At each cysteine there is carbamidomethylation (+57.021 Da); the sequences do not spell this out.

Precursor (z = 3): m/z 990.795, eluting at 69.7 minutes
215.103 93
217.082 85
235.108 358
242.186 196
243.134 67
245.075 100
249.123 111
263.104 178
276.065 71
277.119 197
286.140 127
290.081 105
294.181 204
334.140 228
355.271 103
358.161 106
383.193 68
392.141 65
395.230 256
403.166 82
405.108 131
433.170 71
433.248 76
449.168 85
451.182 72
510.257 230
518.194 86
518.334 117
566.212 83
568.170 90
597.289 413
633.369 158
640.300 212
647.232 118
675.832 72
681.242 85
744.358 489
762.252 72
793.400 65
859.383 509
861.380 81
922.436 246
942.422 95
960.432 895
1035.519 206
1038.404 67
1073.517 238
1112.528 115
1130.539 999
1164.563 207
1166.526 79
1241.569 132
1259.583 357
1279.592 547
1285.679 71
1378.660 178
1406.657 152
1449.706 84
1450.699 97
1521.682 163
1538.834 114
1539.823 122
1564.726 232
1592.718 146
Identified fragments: 294.181 -> y2 | 395.230 -> y3 | 510.257 -> y4 | 597.289 -> y5 | 744.358 -> y6 | 859.383 -> y7 | 960.432 -> y8 | 1073.517 -> y9 | 1130.539 -> y10 | 1259.583 -> y11 | 1406.657 -> y12 | 1521.682 -> y13 | 1592.718 -> y14 | 242.186 -> b2 | 355.271 -> b3 | 518.334 -> b4 | 633.369 -> b5 | 793.400 -> b6 | 922.436 -> b7 | 1035.519 -> b8 | 1164.563 -> b9 | 1279.592 -> b10 | 640.300 -> b10(2+) | 1378.660 -> b11 | 1449.706 -> b12 | 1564.726 -> b13 | 942.422 -> y8-H2O | 1112.528 -> y10-H2O | 1241.569 -> y11-H2O | 215.103 -> internal DV | 217.082 -> internal TD | 235.108 -> internal FS | 243.134 -> internal EL | 245.075 -> internal ED | 249.123 -> internal TF | 263.104 -> internal DF | 276.065 -> internal DC | 277.119 -> internal FE | 286.140 -> internal DVA | 290.081 -> internal CE | 334.140 -> internal ADF | 358.161 -> internal LED | 403.166 -> internal CEL | 405.108 -> internal DCE | 449.168 -> internal DFEG | 451.182 -> internal TDFS | 518.194 -> internal DCEL | 568.170 -> internal YDCE | 1450.699 -> b12 iso1
Candidates, best first:
  LKIYDCELEDVADFEGLTDFSDTFK (near certain)
PTMs: only the fixed ones; Elemental formula: C133H196N28O47S; Calculated mass: 2969.3528 Da; Share of listed intensity explained: 89%; Bonds covered: 22 of 24; Measured neutral mass: 2969.363 Da

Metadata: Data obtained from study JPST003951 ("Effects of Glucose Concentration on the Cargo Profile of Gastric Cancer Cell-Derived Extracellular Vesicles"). Species sampled: Mus musculus. Experimental condition: strain: GAN-KP gastric cancer cells; material: extracellular vesicles from conditioned medium. The protein sample was treated with trypsin for digestion. Acquired on Q Exactive.